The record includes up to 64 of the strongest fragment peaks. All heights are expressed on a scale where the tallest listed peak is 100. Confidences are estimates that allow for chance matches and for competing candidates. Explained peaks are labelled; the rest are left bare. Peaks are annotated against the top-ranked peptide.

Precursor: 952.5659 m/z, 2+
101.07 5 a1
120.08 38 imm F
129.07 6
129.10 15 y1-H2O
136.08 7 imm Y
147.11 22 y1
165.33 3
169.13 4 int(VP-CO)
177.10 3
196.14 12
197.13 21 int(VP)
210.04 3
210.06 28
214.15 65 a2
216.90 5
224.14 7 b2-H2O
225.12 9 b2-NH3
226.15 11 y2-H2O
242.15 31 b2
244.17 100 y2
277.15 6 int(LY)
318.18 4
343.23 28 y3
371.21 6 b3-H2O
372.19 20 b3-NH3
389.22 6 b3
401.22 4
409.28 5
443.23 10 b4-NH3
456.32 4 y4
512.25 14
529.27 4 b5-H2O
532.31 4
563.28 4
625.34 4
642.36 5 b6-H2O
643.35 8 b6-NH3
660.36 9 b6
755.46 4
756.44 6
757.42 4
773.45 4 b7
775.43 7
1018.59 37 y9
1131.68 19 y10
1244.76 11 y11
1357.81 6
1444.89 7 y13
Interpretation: QIFASLLLGQTLYIVPK
Confidence: 99%
Chemical formula: C92H150N20O23; Calculated monoisotopic mass: 1903.1183 Da; Precursor error: -0.5 ppm; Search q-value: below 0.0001; Organism: Bacillus subtilis; Precursor neutral mass: 1903.117 Da; Stretches of unproven order: Q1-I2, S5-L6, G9-Y13

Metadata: Sampled organism(s): Bacillus subtilis subsp. subtilis str. 168. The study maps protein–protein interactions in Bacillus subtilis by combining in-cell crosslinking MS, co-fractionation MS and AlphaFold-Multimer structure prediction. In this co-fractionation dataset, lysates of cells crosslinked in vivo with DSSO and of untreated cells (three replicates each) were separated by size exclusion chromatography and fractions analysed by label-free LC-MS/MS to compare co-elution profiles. Sample conditions: strain: 168. Digested with trypsin. Analysis was carried out on Q Exactive.